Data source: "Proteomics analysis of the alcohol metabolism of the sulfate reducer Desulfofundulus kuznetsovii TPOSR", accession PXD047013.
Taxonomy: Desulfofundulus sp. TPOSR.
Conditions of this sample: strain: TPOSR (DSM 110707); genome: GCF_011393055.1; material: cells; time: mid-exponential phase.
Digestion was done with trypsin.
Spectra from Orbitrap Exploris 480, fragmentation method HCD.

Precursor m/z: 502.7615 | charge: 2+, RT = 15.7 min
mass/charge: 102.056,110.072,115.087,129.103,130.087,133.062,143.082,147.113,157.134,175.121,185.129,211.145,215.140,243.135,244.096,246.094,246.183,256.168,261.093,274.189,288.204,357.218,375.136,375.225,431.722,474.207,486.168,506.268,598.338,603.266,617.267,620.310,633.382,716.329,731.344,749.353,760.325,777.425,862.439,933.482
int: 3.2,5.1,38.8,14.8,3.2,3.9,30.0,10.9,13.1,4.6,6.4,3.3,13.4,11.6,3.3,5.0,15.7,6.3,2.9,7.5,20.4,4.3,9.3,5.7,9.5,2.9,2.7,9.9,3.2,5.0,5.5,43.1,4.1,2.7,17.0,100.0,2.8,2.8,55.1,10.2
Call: AAIENMEVK
Match probability: 0.99
PTMs: none; Precursor mass error: +7.6 ppm; Matched intensity: 86%; Backbone bonds with an ion: 8 of 8; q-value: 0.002; Protein match: 3-hydroxybutyryl-CoA dehydrogenase (SAMN02745219_02856, A0A1M6KEN2); Position in protein: 89-97; Termini: one end was not made by the enzyme; Order taken from the database: none
Labelled peaks:
* 749.353 = y6
* 862.439 = y7
* 620.310 = y5
* 115.087 = a2
* 143.082 = b2
* 731.344 = y6-18
* 246.183 = y2
* 129.103 = y1-18
* 215.140 = int IE-28
* 157.134 = int AI-28
* 243.135 = int IE
* 147.113 = y1
* 933.482 = y8
* 506.268 = y4
* 431.722 = y7^2
* 375.136 = int ENM
* 185.129 = int AI
* 256.168 = b3
* 375.225 = y3
* 246.094 = int NM
* 357.218 = y3-18
* 244.096 = int EN
* 102.056 = immonium E
* 130.087 = y1-17
* 474.207 = int NMEV
* 261.093 = int ME